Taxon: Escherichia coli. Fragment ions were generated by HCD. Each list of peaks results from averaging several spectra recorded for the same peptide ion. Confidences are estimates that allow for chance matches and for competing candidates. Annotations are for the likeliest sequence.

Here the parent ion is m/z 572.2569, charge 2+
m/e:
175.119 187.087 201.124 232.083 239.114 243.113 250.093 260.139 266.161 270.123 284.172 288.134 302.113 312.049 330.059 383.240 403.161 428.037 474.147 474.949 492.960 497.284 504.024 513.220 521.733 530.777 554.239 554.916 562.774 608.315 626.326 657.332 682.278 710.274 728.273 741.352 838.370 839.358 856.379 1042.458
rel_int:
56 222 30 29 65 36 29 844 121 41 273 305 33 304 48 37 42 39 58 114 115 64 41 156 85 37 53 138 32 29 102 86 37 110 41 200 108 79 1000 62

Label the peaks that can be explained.
284.172 (y2 +HK), 383.240 (y3 +V), 497.284 (y4 +N), 626.326 (y5 +E), 741.352 (y6 +D), 856.379 (y7 +D), 1042.458 (y8 +W), 521.733 (y8^2+), 288.134 (b2 +TW), 403.161 (b3 +D), 266.161 (y2-18), 608.315 (y5-18), 838.370 (y7-18), 839.358 (y7-17), 513.220 (y8-17^2+), 270.123 (b2-18), 260.139 (a2), 302.113 (WD internal), 474.147 (DDEN internal)

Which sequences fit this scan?
TWDDENVHK
Confidence: firm, 99%